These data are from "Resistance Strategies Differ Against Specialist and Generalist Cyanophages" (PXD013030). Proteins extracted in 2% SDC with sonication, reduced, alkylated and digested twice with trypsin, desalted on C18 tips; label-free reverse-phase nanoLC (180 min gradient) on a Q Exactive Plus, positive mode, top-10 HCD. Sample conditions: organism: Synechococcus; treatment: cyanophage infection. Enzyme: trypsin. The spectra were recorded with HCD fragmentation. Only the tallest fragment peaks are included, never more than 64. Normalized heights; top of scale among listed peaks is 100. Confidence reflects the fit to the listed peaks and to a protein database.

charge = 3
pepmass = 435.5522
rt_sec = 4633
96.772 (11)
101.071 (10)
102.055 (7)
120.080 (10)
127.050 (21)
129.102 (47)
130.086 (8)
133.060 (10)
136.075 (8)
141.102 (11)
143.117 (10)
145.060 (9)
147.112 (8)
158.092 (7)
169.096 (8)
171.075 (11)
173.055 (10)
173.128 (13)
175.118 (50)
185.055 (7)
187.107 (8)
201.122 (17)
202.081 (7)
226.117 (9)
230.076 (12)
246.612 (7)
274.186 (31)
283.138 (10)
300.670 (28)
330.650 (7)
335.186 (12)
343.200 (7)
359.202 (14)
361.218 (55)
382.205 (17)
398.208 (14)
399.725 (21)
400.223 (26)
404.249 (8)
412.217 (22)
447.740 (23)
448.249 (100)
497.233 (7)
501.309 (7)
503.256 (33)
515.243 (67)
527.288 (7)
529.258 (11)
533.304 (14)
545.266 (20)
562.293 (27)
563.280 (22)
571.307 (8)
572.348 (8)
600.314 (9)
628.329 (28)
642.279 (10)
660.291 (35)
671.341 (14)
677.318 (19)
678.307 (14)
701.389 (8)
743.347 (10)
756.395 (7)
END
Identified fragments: 145.060 = a2; 158.092 = y1-NH3; 169.096 = internal-SV-H2O; 173.055 = b2; 175.118 = y1; 187.107 = internal-SV; 202.081 = internal-NS; 230.076 = internal-N[+0.9840]N; 274.186 = y2; 283.138 = b3-H2O; 330.650 = y6-NH3++; 361.218 = y3; 382.205 = b4-H2O; 448.249 = y4; 497.233 = b5-H2O; 515.243 = b5; 545.266 = y5-NH3; 562.293 = y5; 628.329 = b6; 660.291 = y6-NH3; 677.318 = y6; 743.347 = b7
Proposed peptide: GDKVDLN[+0.9840]NSSVR
Probability correct: 0.80
Other possibilities: GDKVDLNN[+0.9840]SSVR, probability 0.20